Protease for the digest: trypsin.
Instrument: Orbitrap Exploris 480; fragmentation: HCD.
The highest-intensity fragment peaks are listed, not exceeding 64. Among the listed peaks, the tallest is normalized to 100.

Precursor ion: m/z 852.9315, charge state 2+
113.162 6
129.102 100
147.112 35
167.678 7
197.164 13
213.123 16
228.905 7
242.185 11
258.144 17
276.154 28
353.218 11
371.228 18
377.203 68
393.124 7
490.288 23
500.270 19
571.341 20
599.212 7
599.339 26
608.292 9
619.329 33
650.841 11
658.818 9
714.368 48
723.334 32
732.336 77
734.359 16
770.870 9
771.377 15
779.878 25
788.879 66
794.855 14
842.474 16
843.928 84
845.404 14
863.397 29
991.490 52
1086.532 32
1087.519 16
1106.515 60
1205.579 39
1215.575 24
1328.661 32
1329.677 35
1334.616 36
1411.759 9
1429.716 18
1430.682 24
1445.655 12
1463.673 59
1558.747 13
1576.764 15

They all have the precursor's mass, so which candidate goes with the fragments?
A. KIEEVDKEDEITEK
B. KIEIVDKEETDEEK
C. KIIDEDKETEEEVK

Answer: A

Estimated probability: 99%
Ions assigned: 147.112 (y1), 276.154 (y2), 377.203 (y3), 490.288 (y4), 619.329 (y5), 734.359 (y6), 863.397 (y7), 991.490 (y8), 1106.515 (y9), 1205.579 (y10), 1334.616 (y11), 1463.673 (y12), 732.336 (y12++), 1576.764 (y13), 788.879 (y13++), 242.185 (b2), 371.228 (b3), 500.270 (b4), 599.339 (b5), 714.368 (b6), 842.474 (b7), 1086.532 (b9), 1215.575 (b10), 608.292 (b10++), 1328.661 (b11), 1429.716 (b12), 1558.747 (b13), 779.878 (b13++), 129.102 (y1-H2O), 258.144 (y2-H2O), 658.818 (y11-H2O++), 1445.655 (y12-H2O), 723.334 (y12-H2O++), 353.218 (b3-H2O), 770.870 (b13-H2O++), 771.377 (b13-NH3++), 571.341 (a5), 843.928 (prec-H2O++)